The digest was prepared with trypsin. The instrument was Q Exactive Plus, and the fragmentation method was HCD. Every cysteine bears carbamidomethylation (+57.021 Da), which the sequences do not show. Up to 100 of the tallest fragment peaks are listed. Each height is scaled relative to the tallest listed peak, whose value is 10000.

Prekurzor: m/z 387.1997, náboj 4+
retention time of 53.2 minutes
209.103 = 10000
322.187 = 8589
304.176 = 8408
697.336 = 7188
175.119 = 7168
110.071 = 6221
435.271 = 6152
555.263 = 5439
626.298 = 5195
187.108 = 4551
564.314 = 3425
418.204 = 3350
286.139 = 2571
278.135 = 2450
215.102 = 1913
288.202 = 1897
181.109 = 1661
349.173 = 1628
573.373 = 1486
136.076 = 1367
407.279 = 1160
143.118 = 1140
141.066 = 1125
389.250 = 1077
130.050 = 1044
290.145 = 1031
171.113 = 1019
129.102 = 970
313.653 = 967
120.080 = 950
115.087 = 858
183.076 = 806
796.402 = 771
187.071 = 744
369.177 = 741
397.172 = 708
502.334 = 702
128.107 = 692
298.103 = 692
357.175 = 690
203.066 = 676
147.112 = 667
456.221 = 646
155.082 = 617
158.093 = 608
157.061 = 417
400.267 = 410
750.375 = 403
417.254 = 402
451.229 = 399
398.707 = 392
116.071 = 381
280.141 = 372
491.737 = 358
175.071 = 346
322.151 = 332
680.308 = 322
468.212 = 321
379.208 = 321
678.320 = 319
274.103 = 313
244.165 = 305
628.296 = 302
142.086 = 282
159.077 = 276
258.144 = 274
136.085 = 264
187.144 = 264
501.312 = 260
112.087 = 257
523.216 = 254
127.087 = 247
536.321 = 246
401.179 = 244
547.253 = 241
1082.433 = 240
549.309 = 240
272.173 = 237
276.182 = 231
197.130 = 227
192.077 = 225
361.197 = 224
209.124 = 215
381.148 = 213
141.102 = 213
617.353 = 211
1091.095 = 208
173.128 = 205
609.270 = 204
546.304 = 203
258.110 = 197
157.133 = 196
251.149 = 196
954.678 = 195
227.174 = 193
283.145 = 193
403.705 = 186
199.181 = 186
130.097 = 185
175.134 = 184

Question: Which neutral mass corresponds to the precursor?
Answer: Applying (m/z − 1.00728) × 4 yields 1544.770 Da.

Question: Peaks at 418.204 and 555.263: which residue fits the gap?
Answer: Gap 137.059: histidine (H), residue mass 137.059.

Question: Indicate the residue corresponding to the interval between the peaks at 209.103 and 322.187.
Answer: Difference 113.084, in line with leucine or isoleucine (L/I) (residue mass 113.084).

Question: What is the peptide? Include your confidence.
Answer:
* HALLEADVAAHQDR: secure, 99%

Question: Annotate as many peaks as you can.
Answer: 110.071 (immonium H), 112.087 (immonium R-NH3), 143.118 (internal-VA-CO), 158.093 (y1-NH3+), 159.077 (internal-AD-CO), 171.113 (internal-VA), 175.119 (y1+), 181.109 (a2+), 187.071 (internal-AD), 187.108 (internal-DV-CO), 199.181 (internal-LL-CO), 209.103 (b2+), 215.102 (internal-DV), 227.174 (internal-LL), 278.135 (y4++), 280.141 (internal-AAH), 286.139 (internal-ADV), 290.145 (y2+), 304.176 (b3-H2O+), 313.653 (y5++), 322.187 (b3+), 349.173 (y6++), 357.175 (internal-ADVA), 379.208 (internal-VAAH), 381.148 (internal-HQD), 398.707 (y7++), 401.179 (y3-NH3+), 407.279 (a4+), 418.204 (y3+), 435.271 (b4+), 456.221 (y8++), 491.737 (y9++), 536.321 (a5+), 546.304 (b5-H2O+), 547.253 (y10-H2O++), 555.263 (y4+), 564.314 (b5+), 609.270 (y5-NH3+), 626.298 (y5+), 680.308 (y6-NH3+), 697.336 (y6+), 750.375 (b7+), 796.402 (y7+)